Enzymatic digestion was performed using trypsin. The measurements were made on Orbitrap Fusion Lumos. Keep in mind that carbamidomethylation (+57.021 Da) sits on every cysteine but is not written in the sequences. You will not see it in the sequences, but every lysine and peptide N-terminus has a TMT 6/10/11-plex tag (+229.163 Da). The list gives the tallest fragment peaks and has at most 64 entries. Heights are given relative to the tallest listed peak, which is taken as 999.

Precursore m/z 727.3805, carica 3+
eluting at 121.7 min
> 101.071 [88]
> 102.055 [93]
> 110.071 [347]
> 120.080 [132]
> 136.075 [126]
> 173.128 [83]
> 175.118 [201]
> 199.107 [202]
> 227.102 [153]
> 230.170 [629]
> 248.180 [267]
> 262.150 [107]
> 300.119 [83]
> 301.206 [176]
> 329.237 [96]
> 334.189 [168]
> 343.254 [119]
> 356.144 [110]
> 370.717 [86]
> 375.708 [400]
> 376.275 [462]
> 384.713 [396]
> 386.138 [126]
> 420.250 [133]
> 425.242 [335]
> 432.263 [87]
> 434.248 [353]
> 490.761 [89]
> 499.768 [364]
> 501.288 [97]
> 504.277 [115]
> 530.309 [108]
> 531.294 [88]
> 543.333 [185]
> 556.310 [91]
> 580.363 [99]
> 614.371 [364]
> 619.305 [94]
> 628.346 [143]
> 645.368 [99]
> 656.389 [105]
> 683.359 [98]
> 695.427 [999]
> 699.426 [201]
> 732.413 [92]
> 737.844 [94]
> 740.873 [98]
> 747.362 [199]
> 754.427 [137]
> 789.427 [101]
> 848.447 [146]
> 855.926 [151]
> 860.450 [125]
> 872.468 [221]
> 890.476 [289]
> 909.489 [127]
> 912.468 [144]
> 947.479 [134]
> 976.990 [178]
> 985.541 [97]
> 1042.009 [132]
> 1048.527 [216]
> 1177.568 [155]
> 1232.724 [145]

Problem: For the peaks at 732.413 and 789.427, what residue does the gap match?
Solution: Observed difference: 57.014. Matching residue: glycine (G). Residue mass: 57.021.

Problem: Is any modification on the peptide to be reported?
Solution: The answer is no.

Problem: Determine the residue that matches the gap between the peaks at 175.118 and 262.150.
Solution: gap=87.032; residue=serine (S); residue mass=87.032

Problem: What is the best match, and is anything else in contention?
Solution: LSSSQGTIETSLQDIESR (high)

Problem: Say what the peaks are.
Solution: 230.170 (cleaved tag), 890.476 (b7), 872.468 (b7-H2O), 1048.527 (y9), 175.118 (y1), 747.362 (y6), 1177.568 (y10), 947.479 (y8), 860.450 (y7), 343.254 (b1), 504.277 (y4), 262.150 (y2), 789.427 (b6), 985.541 (b8-H2O), 619.305 (y5), 102.055 (imm. E), 732.413 (b5), 101.071 (imm. Q)